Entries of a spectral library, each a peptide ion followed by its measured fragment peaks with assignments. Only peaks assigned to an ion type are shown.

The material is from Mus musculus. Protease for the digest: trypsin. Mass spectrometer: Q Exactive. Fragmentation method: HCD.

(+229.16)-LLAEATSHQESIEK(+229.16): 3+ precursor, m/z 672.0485
- 110.072/10000 (imm(H))
- 230.171/7773 (cleaved tag)
- 376.276/5425 (y1+)
- 656.418/4292 (b4+)
- 705.436/3279 (y4+)
- 505.318/3154 (y2+)
- 727.457/2651 (b5+)
- 343.255/2412 (b1+)
- 897.527/2397 (b7-H2O+)
- 834.480/2269 (y5+)
- 828.507/1884 (b6+)
- 456.339/1842 (b2+)
- 527.377/1813 (b3+)
- 915.536/1676 (b7+)
- 945.512/1489 (y6-NH3+)
- 618.402/1381 (y3+)
- 810.497/1378 (b6-H2O+)
- 487.307/1240 (y2-H2O+)
- 962.537/917 (y6+)
- 315.261/861 (a1+)
- 225.099/762 (internal-SH)
- 266.126/699 (internal-HQ)
- 197.104/652 (internal-SH-CO)
- 816.471/643 (y5-H2O+)
- 590.830/639 (b9++)
- 517.797/512 (b8-H2O++)
Confidence: 99%

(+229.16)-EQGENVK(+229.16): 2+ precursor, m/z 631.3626
- 230.171/10000 (cleaved tag)
- 376.276/4794 (y1+)
- 359.213/4113 (b1+)
- 787.380/2926 (b5+)
- 331.219/2571 (a1+)
- 487.272/2137 (b2+)
- 589.389/1698 (y3+)
- 775.451/1652 (y5+)
- 673.335/1596 (b4+)
- 622.850/1401 (precursor-NH3++)
- 886.452/1342 (b6+)
- 475.346/1249 (y2+)
- 858.454/941 (a6+)
- 903.515/874 (y6+)
Confidence: 98%

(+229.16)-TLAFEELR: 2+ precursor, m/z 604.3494
- 288.203/10000 (y2+)
- 175.119/8506 (y1+)
- 230.171/8457 (cleaved tag)
- 515.340/5547 (b3+)
- 331.218/4094 (b1+)
- 791.452/3660 (b5+)
- 920.494/3342 (b6+)
- 662.408/2759 (b4+)
- 158.093/2751 (y1-NH3+)
- 444.303/2712 (b2+)
- 120.081/1710 (imm(F))
- 271.177/1698 (y2-NH3+)
- 417.246/1422 (y3+)
- 102.056/1307 (imm(E))
- 303.223/1201 (a1+)
- 877.480/1022 (y7+)
- 764.393/1006 (y6+)
- 112.088/969 (imm(R-NH3))
- 416.307/809 (a2+)
- 634.416/781 (a4+)
- 892.498/753 (a6+)
Confidence: 99%

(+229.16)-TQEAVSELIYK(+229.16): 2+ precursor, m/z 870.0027
- 230.170/10000 (cleaved tag)
- 539.340/5122 (y2+)
- 376.276/4785 (y1+)
- 659.357/4695 (b4+)
- 588.319/4465 (b3+)
- 974.500/2559 (b7+)
- 758.425/2437 (b5+)
- 331.218/2303 (b1+)
- 652.423/1851 (y3+)
- 459.277/1838 (b2+)
- 1087.585/1804 (b8+)
- 981.583/1737 (y6+)
- 560.325/1558 (a3+)
- 765.507/1301 (y4+)
- 303.223/1274 (a1+)
- 956.489/970 (b7-H2O+)
- 1200.669/935 (b9+)
- 845.457/934 (b6+)
- 631.362/809 (a4+)
- 730.429/678 (a5+)
- 861.497/653 (precursor-NH3++)
- 431.282/604 (a2+)
- 1080.651/500 (y7+)
- 827.447/466 (b6-H2O+)
- 1151.688/464 (y8+)
- 217.082/453 (internal-SE)
- 441.266/432 (b2-H2O+)
- 894.551/428 (y5+)
Confidence: 99%